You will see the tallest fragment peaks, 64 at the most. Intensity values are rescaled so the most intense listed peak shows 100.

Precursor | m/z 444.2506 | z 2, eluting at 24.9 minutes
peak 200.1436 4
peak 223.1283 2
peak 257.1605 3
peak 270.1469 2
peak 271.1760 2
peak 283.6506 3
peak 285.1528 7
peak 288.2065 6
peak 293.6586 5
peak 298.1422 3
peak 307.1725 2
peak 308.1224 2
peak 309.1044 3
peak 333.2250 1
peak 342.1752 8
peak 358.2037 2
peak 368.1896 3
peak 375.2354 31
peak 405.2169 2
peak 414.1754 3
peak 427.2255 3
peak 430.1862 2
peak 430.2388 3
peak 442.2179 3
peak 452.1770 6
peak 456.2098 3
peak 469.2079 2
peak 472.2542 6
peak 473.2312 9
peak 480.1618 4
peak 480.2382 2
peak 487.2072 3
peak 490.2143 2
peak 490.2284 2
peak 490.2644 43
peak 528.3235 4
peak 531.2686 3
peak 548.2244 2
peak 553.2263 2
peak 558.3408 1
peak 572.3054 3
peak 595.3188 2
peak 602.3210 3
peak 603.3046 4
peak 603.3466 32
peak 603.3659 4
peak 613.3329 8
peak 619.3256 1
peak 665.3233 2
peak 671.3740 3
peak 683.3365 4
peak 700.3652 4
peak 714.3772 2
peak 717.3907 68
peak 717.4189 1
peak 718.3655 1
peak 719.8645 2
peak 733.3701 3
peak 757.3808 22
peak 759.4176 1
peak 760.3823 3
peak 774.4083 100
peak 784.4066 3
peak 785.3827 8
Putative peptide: LGNLDSLR (high)
Chemical formula: C37H66N12O13; Theoretical neutral mass: 886.4872 Da; Mass error: -0.7 ppm; Bond coverage: 6 of 7; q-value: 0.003; Protein: GDP-mannose 4,6-dehydratase (gmd, Q57EK3); Neutral mass: 886.487 Da
Peak labels: a3 = 257.1605, y2-NH3 = 271.1760, b3 = 285.1528, y2 = 288.2065, y5-NH3++ = 293.6586, y3-NH3 = 358.2037, y3 = 375.2354, y4-H2O = 472.2542, y4-NH3 = 473.2312, y4 = 490.2644, y5 = 603.3466, y6-NH3 = 700.3652, y6 = 717.3907, y7-NH3 = 757.3808, y7 = 774.4083

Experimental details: Sample species: Brucella abortus. Recorded for this sample: material: cell lysate; extract: Strep-tag affinity pull-down of MpcA (MagStrep XT beads). Proteins were digested with trypsin. Source instrument: timsTOF Pro.